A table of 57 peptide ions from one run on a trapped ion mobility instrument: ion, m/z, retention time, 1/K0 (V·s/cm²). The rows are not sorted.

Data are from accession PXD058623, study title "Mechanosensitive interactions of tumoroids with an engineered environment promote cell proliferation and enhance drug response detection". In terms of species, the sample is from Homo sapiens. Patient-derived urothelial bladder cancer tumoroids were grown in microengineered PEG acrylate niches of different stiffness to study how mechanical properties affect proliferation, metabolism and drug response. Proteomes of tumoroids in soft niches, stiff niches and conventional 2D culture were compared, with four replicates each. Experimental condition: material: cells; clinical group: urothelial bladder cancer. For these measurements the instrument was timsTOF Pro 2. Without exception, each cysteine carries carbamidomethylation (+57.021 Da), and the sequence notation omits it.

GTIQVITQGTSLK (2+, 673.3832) RT 23.3 min; 1/K0 = 0.969
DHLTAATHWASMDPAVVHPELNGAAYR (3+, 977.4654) RT 29.8 min; 1/K0 = 1.123
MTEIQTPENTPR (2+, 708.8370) RT 15.3 min; 1/K0 = 0.937
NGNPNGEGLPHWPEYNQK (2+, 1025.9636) RT 21.9 min; 1/K0 = 1.165
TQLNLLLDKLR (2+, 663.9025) RT 33.6 min; 1/K0 = 0.986
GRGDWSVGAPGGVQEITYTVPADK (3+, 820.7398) RT 29.8 min; 1/K0 = 0.916
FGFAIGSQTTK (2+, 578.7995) RT 26.1 min; 1/K0 = 0.895
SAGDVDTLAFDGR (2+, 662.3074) RT 23.2 min; 1/K0 = 0.913
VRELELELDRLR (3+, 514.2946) RT 26.9 min; 1/K0 = 0.801
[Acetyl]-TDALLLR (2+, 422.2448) RT 27.3 min; 1/K0 = 0.764
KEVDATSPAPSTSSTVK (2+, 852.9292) RT 8.5 min; 1/K0 = 1.018
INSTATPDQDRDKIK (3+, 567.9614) RT 7.5 min; 1/K0 = 0.778
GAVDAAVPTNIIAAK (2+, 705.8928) RT 27.7 min; 1/K0 = 0.961
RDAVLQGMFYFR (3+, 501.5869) RT 34.2 min; 1/K0 = 0.803
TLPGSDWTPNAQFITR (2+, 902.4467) RT 33.1 min; 1/K0 = 1.086
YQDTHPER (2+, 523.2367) RT 5.1 min; 1/K0 = 0.813
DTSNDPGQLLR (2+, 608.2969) RT 19.8 min; 1/K0 = 0.881
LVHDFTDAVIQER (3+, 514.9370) RT 22.9 min; 1/K0 = 0.795
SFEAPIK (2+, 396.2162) RT 17.1 min; 1/K0 = 0.762
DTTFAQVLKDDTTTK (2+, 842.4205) RT 27.6 min; 1/K0 = 1.101
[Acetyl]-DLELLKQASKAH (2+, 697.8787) RT 22.2 min; 1/K0 = 0.965
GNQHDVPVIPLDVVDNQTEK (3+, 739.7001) RT 31.3 min; 1/K0 = 0.910
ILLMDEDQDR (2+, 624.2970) RT 23.3 min; 1/K0 = 0.908
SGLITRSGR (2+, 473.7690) RT 20.9 min; 1/K0 = 0.811
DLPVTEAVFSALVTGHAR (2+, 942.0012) RT 42.1 min; 1/K0 = 1.197
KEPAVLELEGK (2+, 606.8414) RT 18.7 min; 1/K0 = 0.900
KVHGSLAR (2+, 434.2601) RT 4.8 min; 1/K0 = 0.758
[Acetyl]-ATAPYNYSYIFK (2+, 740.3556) RT 38.9 min; 1/K0 = 1.033
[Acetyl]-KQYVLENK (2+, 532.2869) RT 13.5 min; 1/K0 = 0.844
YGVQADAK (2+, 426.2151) RT 8.0 min; 1/K0 = 0.761
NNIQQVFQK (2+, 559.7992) RT 18.6 min; 1/K0 = 0.851
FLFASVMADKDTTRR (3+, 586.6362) RT 26.9 min; 1/K0 = 0.847
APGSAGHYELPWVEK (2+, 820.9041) RT 27.8 min; 1/K0 = 1.035
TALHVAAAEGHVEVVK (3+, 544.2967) RT 16.4 min; 1/K0 = 0.848
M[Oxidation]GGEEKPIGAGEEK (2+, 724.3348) RT 6.7 min; 1/K0 = 0.954
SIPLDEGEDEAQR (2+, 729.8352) RT 16.7 min; 1/K0 = 0.946
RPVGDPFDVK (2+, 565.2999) RT 17.7 min; 1/K0 = 0.885
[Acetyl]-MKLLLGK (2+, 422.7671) RT 33.2 min; 1/K0 = 0.765
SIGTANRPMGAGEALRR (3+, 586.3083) RT 11.8 min; 1/K0 = 0.859
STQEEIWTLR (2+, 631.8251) RT 28.8 min; 1/K0 = 0.914
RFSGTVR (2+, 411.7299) RT 6.4 min; 1/K0 = 0.761
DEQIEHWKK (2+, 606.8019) RT 9.5 min; 1/K0 = 0.880
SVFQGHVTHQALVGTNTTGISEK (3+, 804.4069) RT 17.8 min; 1/K0 = 1.014
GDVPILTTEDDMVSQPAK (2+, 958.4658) RT 30.4 min; 1/K0 = 1.121
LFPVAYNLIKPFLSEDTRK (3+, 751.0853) RT 41.6 min; 1/K0 = 0.972
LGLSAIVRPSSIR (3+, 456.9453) RT 26.7 min; 1/K0 = 0.803
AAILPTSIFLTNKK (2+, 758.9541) RT 33.5 min; 1/K0 = 1.077
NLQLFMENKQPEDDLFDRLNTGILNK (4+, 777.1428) RT 38.5 min; 1/K0 = 0.945
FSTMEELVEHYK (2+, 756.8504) RT 31.0 min; 1/K0 = 1.038
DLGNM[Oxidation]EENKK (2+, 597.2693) RT 5.4 min; 1/K0 = 0.855
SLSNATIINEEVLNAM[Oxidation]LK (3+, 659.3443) RT 39.2 min; 1/K0 = 0.861
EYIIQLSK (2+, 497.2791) RT 24.8 min; 1/K0 = 0.834
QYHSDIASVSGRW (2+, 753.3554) RT 28.8 min; 1/K0 = 0.986
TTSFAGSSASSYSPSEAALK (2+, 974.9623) RT 21.2 min; 1/K0 = 1.129
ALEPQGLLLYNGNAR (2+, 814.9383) RT 32.7 min; 1/K0 = 1.059
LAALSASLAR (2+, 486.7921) RT 21.8 min; 1/K0 = 0.811
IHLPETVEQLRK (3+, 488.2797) RT 20.0 min; 1/K0 = 0.786